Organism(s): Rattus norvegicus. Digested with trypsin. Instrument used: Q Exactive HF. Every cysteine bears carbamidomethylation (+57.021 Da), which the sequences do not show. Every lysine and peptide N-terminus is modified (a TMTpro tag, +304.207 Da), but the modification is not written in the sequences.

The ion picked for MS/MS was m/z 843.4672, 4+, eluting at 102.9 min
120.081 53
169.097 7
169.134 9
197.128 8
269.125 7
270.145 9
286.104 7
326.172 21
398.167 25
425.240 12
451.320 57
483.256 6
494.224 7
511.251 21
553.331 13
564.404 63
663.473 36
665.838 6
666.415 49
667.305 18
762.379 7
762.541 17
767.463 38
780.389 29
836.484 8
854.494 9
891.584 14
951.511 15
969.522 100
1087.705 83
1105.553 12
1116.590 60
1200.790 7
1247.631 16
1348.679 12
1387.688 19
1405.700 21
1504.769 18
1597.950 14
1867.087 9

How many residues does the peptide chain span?
26 residues long.

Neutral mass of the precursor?
3369.840 Da, found by subtracting 1.00728 from the m/z and multiplying the difference by 4.

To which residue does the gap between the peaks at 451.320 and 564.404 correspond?
For a gap of 113.084, the match is leucine or isoleucine (L/I), with residue mass 113.084.

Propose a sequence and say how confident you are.
TFITSDFMTGVPATPGNEIPVEVVLK, 99%

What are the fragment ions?
969.522	b6
1087.705	y7
564.404	y2
1116.590	b7
451.320	y1
120.081	immonium F
666.415	b3
767.463	b4
663.473	y3
398.167	int. PGNE
326.172	int. PVE
511.251	int. PGNEI
1405.700	b10
1387.688	b10-H2O
1504.769	b11
762.541	y4
1247.631	b8
951.511	b6-H2O
891.584	y5
1597.950	y12
553.331	b2
1348.679	b9
425.240	int. PVEV
169.134	int. VP-CO
1867.087	y15
854.494	b5
270.145	int. PAT
197.128	int. VP
836.484	b5-H2O
269.125	int. PGN
169.097	int. PA
1200.790	y8

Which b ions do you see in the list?
b2, b3, b4, b5, b6, b7, b8, b9, b10 and b11.